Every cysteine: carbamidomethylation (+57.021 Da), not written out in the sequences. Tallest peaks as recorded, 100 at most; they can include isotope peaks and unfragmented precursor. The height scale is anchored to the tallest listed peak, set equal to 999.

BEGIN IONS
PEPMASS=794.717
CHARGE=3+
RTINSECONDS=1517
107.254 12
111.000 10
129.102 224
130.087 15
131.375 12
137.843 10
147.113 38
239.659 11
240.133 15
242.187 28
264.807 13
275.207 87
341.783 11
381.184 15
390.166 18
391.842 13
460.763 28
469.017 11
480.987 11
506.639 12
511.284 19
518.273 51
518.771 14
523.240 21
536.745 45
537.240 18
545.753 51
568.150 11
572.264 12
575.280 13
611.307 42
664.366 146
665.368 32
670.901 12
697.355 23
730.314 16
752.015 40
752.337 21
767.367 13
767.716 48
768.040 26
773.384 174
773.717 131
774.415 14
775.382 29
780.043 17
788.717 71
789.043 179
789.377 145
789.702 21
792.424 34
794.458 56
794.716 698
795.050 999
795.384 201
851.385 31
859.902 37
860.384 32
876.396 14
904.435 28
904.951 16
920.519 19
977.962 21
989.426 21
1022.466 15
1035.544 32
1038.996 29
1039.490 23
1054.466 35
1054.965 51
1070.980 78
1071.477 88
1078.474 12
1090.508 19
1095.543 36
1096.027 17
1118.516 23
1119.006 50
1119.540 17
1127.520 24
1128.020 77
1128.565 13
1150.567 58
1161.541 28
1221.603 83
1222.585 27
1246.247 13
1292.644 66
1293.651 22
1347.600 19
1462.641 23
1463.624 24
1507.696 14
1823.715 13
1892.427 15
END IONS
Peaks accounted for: 129.102 -> y1-H2O; 130.087 -> y1-NH3; 147.113 -> y1; 242.187 -> b2; 275.207 -> y2; 381.184 -> b6^2; 390.166 -> PYE internal; 460.763 -> y7^2; 511.284 -> b5-CH4SO; 518.273 -> y8^2; 518.771 -> y8^2 13C; 536.745 -> b9-H2O^2; 537.240 -> b9-NH3^2; 545.753 -> b9^2; 572.264 -> b10-H2O^2; 575.280 -> b5; 611.307 -> y10^2; 664.366 -> y5; 665.368 -> y5 13C; 697.355 -> y12^2; 752.015 -> y19^3; 773.384 -> parent-CH4SO^3; 773.717 -> parent-CH4SO^3 13C; 774.415 -> y6-H2O; 788.717 -> parent-H2O^3; 789.043 -> parent-NH3^3; 789.377 -> parent-NH3^3 13C; 792.424 -> y6; 794.716 -> parent^3; 795.050 -> parent^3 13C; 795.384 -> parent^3 13C2; 851.385 -> b15-NH3^2; 859.902 -> b15^2; 904.435 -> y15^2; 920.519 -> y7; 977.962 -> y16^2; 1035.544 -> y8; 1054.466 -> b18^2; 1054.965 -> b18^2 13C; 1070.980 -> y18^2; 1071.477 -> y18^2 13C; 1090.508 -> b9; 1118.516 -> b19^2; 1119.006 -> y19-NH3^2; 1127.520 -> y19^2; 1150.567 -> y9; 1161.541 -> b10; 1221.603 -> y10; 1292.644 -> y11; 1293.651 -> y11 13C; 1347.600 -> b12; 1462.641 -> b13
Call: KLGEM(+15.99)WNNTAADDKQPYEKK
P(correct): 99%
Next best: -
Cleavages seen: 15 of 19
From protein: High mobility group protein B1 (HMGB1, P09429)
Position in protein: 128-147
Order not fixed by the main ion series: G3-E4, P16-E18

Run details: The sample was obtained from Homo sapiens. The peptides come from proteins digested with trypsin. Fragmentation = HCD.